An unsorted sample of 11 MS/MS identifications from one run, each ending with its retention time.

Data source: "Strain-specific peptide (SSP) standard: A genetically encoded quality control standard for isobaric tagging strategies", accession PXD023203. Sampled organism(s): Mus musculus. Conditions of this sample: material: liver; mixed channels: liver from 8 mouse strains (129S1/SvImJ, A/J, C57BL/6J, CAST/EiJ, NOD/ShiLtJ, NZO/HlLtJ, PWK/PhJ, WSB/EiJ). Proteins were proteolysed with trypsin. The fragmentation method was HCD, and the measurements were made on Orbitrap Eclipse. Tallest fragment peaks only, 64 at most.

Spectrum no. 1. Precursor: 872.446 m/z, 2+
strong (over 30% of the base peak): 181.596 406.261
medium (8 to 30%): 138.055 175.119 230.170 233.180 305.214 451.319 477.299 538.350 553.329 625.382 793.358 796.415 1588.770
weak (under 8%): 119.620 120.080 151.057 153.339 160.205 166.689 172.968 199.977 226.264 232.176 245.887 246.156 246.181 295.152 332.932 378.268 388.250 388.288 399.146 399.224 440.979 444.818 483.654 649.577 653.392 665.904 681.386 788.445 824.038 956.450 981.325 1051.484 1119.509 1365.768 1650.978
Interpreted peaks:
451.319 → y1
538.350 → y2
625.382 → y3
788.445 → y4
406.261 → b1
553.329 → b2
681.386 → b3
796.415 → b4
956.450 → b5
1119.509 → b6
378.268 → a1
653.392 → a3
120.080 → imm(F)
305.214 → tag ion
Potential peptides:
1) [TMTpro]-TFQDC[Carbamidomethyl]YSSK[TMTpro] (confidence 0.99)
RT: 41.7 min

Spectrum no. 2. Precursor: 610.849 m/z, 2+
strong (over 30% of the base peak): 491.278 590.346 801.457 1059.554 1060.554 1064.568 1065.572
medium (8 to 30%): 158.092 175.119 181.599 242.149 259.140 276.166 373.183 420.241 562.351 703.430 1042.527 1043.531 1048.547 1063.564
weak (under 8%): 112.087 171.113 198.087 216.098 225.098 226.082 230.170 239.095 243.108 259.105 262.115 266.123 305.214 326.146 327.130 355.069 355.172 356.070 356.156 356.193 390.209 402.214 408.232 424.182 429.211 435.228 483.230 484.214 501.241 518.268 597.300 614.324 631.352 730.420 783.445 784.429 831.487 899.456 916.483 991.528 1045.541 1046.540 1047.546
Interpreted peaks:
175.119 → y1
276.166 → y2
390.209 → y3
518.268 → y4
631.352 → y5
730.420 → y6
801.457 → y7
420.241 → b1
491.278 → b2
590.346 → b3
703.430 → b4
831.487 → b5
158.092 → y1-NH3
259.140 → y2-NH3
373.183 → y3-NH3
501.241 → y4-NH3
614.324 → y5-NH3
783.445 → y7-H2O
784.429 → y7-NH3
562.351 → a3
171.113 → int AV
198.087 → int NT-H2O
216.098 → int NT
242.149 → int IQ
243.108 → int QN
356.193 → int IQN
112.087 → imm(R-NH3)
305.214 → tag ion
Potential peptides:
1) [TMTpro]-DAVIQNTR (confidence 0.99)
RT: 15.6 min

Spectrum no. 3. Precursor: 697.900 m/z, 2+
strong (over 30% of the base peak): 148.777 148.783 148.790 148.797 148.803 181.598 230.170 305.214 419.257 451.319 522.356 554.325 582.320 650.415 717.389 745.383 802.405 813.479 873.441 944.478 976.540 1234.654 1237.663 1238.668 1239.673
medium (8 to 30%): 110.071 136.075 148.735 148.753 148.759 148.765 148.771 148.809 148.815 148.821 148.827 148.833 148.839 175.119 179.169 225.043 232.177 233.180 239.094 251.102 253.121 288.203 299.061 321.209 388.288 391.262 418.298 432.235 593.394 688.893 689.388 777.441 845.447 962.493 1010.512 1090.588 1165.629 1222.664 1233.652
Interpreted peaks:
451.319 → y1
522.356 → y2
593.394 → y3
650.415 → y4
813.479 → y5
976.540 → y6
419.257 → b1
582.320 → b2
745.383 → b3
802.405 → b4
873.441 → b5
944.478 → b6
391.262 → a1
554.325 → a2
717.389 → a3
845.447 → a5
688.893 → precursor-H2O++
689.388 → precursor-NH3++
136.075 → imm(Y)
305.214 → tag ion
Potential peptides:
1) [TMTpro]-NYYGAAK[TMTpro] (confidence 0.99)
RT: 27.8 min

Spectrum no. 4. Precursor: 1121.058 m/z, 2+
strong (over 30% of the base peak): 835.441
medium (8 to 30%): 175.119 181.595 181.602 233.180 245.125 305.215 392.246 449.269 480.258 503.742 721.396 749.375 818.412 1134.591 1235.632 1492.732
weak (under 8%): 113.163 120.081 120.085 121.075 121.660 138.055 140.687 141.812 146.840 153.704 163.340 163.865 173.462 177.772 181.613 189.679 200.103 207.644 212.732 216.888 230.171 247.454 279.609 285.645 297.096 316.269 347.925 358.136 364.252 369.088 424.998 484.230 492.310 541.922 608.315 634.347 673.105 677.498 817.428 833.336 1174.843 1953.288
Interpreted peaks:
175.119 → y1
480.258 → y4
608.315 → y5
721.396 → y6
835.441 → y7
1134.591 → y10
1235.632 → y11
1492.732 → y13
392.246 → b1
449.269 → b2
634.347 → b4
749.375 → b5
245.125 → y2-NH3
817.428 → y7-H2O
818.412 → y7-NH3
364.252 → a1
492.310 → a3
200.103 → int QA
358.136 → int NDQ
120.081 → imm(F)
305.215 → tag ion
Potential peptides:
1) [TMTpro]-SGANDQETLADNIQAFSR (confidence 0.99)
RT: 80.5 min

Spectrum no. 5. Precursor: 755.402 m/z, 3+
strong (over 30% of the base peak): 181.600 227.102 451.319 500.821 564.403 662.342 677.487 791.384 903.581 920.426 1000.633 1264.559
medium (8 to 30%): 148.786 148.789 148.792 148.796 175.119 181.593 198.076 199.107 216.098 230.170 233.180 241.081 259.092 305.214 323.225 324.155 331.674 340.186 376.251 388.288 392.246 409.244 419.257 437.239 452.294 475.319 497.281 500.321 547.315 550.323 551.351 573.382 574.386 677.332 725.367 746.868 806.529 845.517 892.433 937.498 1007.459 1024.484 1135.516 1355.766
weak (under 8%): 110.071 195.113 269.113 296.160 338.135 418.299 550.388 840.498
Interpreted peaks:
451.319 → y1
564.403 → y2
677.487 → y3
806.529 → y4
903.581 → y5
452.294 → y5++
1000.633 → y6
500.821 → y6++
419.257 → b1
547.315 → b2
662.342 → b3
791.384 → b4
920.426 → b5
1007.459 → b6
1135.516 → b7
1264.559 → b8
892.433 → a5
195.113 → int PP
199.107 → int EP-CO
216.098 → int SQ
227.102 → int EP
241.081 → int EE-H2O
259.092 → int EE
324.155 → int EPP
340.186 → int PEL
437.239 → int PPEL
550.323 → int PPELL
305.214 → tag ion
Potential peptides:
1) [TMTpro]-NQDEESQEPPELLK[TMTpro] (confidence 0.99)
RT: 68.2 min

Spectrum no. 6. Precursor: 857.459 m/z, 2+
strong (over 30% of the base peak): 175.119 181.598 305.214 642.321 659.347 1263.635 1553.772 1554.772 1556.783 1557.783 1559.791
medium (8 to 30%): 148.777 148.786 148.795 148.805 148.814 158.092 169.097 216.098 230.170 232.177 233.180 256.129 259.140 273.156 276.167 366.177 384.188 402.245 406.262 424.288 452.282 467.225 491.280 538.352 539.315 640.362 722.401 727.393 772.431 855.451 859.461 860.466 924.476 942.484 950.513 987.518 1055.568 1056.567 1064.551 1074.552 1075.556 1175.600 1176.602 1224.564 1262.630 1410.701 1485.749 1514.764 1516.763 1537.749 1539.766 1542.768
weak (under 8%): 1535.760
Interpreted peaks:
175.119 → y1
276.167 → y2
659.347 → y6
772.431 → y7
859.461 → y8
987.518 → y9
1074.552 → y10
1175.600 → y11
1262.630 → y12
452.282 → b1
539.315 → b2
640.362 → b3
727.393 → b4
855.451 → b5
942.484 → b6
1055.568 → b7
158.092 → y1-NH3
259.140 → y2-NH3
642.321 → y6-NH3
924.476 → b6-H2O
424.288 → a1
256.129 → int PAS
384.188 → int PASQ
305.214 → tag ion
1056.567 → b7 M+1
Potential peptides:
1) [TMTpro]-FSTSQSLPASQTR (confidence 0.99)
RT: 42.5 min

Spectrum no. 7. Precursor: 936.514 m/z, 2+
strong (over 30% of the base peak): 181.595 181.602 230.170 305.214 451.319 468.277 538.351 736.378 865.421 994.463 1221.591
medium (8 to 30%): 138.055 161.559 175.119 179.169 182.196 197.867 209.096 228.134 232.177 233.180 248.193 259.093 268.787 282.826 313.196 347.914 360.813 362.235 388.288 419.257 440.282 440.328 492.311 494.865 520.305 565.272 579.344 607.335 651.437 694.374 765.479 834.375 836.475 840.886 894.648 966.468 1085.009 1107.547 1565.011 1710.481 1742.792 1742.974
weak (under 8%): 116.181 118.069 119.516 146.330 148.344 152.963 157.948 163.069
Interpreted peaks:
451.319 → y1
538.351 → y2
651.437 → y3
765.479 → y4
362.235 → b1
419.257 → b2
520.305 → b3
607.335 → b4
736.378 → b5
865.421 → b6
994.463 → b7
1107.547 → b8
1221.591 → b9
492.311 → a3
579.344 → a4
966.468 → a7
305.214 → tag ion
Potential peptides:
1) [TMTpro]-GGTSEEEINLSK[TMTpro] (confidence 0.99)
RT: 55.5 min

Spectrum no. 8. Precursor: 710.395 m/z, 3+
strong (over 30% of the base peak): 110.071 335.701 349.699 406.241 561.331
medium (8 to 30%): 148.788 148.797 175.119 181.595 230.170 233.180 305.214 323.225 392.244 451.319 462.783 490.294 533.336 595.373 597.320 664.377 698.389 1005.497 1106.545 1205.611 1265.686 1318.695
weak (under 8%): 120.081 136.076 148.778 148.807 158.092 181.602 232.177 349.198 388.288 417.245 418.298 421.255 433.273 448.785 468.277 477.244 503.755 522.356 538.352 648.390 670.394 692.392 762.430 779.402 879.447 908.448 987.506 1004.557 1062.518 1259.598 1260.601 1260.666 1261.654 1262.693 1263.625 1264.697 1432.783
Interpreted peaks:
175.119 → y1
664.377 → y6
779.402 → y7
908.448 → y8
1005.497 → y9
1106.545 → y10
1205.611 → y11
1318.695 → y12
433.273 → b1
490.294 → b2
561.331 → b3
698.389 → b4
349.699 → b4++
406.241 → b5++
462.783 → b6++
158.092 → y1-NH3
477.244 → y4-NH3
533.336 → a3
670.394 → a4
110.071 → imm(H)
136.076 → imm(Y)
305.214 → tag ion
Potential peptides:
1) [TMTpro]-QGAHIIVTPEDGIYGVR (confidence 0.99)
RT: 79.9 min

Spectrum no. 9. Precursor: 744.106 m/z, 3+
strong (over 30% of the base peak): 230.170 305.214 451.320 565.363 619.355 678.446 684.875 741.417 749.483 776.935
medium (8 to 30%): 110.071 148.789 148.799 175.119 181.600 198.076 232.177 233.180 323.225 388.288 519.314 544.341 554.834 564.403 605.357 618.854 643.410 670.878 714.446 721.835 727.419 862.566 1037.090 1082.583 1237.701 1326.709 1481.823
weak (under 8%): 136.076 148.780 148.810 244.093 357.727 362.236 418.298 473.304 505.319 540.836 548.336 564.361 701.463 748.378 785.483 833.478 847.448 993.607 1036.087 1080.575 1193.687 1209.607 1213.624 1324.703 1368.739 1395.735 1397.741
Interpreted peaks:
451.320 → y1
565.363 → y2
678.446 → y3
749.483 → y4
862.566 → y5
993.607 → y6
1193.687 → y8
362.236 → b1
519.314 → b4++
554.834 → b5++
1237.701 → b6
619.355 → b6++
1368.739 → b7
684.875 → b7++
1481.823 → b8
741.417 → b8++
776.935 → b9++
833.478 → b10++
548.336 → y2-NH3
244.093 → int NE
305.214 → tag ion
Potential peptides:
1) [TMTpro]-GK[TMTpro]NEAEMLAINK[TMTpro] (confidence 0.99)
RT: 75.9 min

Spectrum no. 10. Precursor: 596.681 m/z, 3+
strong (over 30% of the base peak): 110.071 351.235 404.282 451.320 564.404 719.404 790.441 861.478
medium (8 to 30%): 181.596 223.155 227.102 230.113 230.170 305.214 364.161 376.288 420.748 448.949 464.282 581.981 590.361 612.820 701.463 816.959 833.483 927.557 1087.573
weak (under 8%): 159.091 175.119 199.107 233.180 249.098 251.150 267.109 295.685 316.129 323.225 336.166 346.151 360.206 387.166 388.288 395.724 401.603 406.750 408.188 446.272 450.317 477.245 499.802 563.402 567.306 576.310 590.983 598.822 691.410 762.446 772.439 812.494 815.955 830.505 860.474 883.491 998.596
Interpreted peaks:
451.320 → y1
564.404 → y2
701.463 → y3
351.235 → y3++
830.505 → y4
927.557 → y5
464.282 → y5++
998.596 → y6
499.802 → y6++
404.282 → b1
590.361 → b2
719.404 → b3
790.441 → b4
861.478 → b5
1087.573 → b7
612.820 → b8++
812.494 → y4-H2O
406.750 → y4-H2O++
376.288 → a1
691.410 → a3
762.446 → a4
833.483 → a5
199.107 → int PE-CO
223.155 → int HI-CO
227.102 → int PE
249.098 → int EH-H2O
251.150 → int HI
267.109 → int EH
316.129 → int WE
346.151 → int PEH-H2O
364.161 → int PEH
387.166 → int WEA
477.245 → int PEHI
110.071 → imm(H)
159.091 → imm(W)
305.214 → tag ion
Potential peptides:
1) [TMTpro]-VWEAAPEHIK[TMTpro] (confidence 0.99)
RT: 73.2 min

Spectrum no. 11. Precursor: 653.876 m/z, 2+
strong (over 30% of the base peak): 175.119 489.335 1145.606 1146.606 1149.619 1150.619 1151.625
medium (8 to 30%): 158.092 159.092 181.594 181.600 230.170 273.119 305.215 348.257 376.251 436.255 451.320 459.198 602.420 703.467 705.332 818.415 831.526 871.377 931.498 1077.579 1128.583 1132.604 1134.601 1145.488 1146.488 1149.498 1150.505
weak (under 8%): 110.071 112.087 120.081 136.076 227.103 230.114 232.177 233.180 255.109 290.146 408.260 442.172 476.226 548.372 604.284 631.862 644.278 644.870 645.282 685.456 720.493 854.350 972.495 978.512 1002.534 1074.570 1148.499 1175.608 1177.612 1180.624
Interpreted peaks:
175.119 → y1
290.146 → y2
476.226 → y3
604.284 → y4
705.332 → y5
818.415 → y6
931.498 → y7
376.251 → b1
489.335 → b2
602.420 → b3
703.467 → b4
831.526 → b5
158.092 → y1-NH3
273.119 → y2-NH3
459.198 → y3-NH3
685.456 → b4-H2O
348.257 → a1
644.870 → precursor-H2O++
112.087 → imm(R-NH3)
159.092 → imm(W)
305.215 → tag ion
Potential peptides:
1) [TMTpro]-AILTQWDR (confidence 0.99)
RT: 79.6 min